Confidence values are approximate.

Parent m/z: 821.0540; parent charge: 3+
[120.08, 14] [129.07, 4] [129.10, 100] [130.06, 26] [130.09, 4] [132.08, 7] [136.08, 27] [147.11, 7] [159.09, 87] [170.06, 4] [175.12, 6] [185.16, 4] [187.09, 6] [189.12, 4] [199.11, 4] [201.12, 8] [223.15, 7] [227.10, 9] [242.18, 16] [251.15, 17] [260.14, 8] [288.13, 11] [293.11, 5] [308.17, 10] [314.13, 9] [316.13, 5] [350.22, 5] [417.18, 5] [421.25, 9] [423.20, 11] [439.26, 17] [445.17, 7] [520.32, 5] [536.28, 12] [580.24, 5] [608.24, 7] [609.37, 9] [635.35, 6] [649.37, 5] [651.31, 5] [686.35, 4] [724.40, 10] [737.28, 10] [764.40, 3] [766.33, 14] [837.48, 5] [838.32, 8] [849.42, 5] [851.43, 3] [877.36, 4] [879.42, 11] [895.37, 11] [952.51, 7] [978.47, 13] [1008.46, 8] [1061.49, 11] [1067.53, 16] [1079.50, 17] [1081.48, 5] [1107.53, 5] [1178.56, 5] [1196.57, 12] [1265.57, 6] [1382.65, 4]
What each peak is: 189.12 y2 +VA; 439.26 y4 +HI; 609.37 y6 +GI; 724.40 y7 +D; 837.48 y8 +L; 952.51 y9 +D; 1067.53 y10 +D; 1196.57 y11 +E; 1382.65 y12 +W; 242.18 b2 +LK; 686.35 b6; 849.42 b7 +Y; 1079.50 b9 +ET; 1265.57 b10 +W; 421.25 y4-H2O; 1178.56 y11-H2O; 1061.49 b9-H2O; 308.17 int(GIH); 314.13 int(PES); 350.22 int(HIV); 417.18 int(ETW); 423.20 int(DGIH); 445.17 int(PESM); 580.24 int(YETW); 608.24 int(PESMY); 737.28 int(PESMYE); 136.08 Imm-Y; 159.09 Imm-W
Assignment: LKPESMYETWEDDLDGIHIVA [0.99]
Chemical formula: C110H165N25O37S
Theoretical neutral mass: 2460.1519 Da
Bond coverage: 12 of 20
Protein match: Calsequestrin-1 (Casq1, O09165)
Stretches of unproven order: L1-K2, P3-M6, E8-T9, G16-I17, H18-I19, V20-A21

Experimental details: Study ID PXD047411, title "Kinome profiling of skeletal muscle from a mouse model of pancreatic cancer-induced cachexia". The sample under study is from Mus musculus. The study examines how pancreatic cancer-induced cachexia changes the active kinome of skeletal muscle. Mice received orthotopic pancreatic cancer cells or a sham surgery. Quadriceps muscle was collected when tumour-bearing mice showed cachexia and was profiled by kinase inhibitor bead enrichment and LC-MS/MS. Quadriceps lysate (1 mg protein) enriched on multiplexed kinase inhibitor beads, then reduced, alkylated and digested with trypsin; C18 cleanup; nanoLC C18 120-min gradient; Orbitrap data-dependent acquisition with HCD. Recorded for this sample: strain: C57BL/6J; material: quadriceps muscle; extract: multiplexed kinase inhibitor bead enrichment. Proteolysis was carried out with trypsin. Instrument = Q Exactive HF; fragmentation = HCD.